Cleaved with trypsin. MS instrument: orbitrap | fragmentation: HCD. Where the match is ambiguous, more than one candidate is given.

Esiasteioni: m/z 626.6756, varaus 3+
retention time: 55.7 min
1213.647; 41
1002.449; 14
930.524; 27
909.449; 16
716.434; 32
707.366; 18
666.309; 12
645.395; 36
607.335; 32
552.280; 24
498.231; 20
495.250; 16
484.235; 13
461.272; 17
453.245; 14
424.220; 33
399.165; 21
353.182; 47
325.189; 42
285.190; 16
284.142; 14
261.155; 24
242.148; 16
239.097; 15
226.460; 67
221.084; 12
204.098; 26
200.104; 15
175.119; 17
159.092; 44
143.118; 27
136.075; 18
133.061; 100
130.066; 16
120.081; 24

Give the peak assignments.
b4 353.182, immonium W 159.092, a4 325.189, y11 1213.647, y6 645.395, b5 424.220, y11^2+ 607.335, y7 716.434, y9 930.524, y2 261.155, b7 552.280, int. PWD 399.165, int. PWDV 498.231, y4 461.272, int. AAV 242.148, b6 495.250, int. AAG 200.104, int. PW 284.142

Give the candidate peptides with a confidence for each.
[Gln->pyro-Glu]-QAAVAAGIPWDVAALSINK - near certain

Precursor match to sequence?
Computed m/z 626.6755, giving +0.1 ppm error.

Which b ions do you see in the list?
b4, b5, b6 and b7.

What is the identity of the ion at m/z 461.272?
m/z 461.272, ion y4, the last 4 residues (SINK), charge 1+.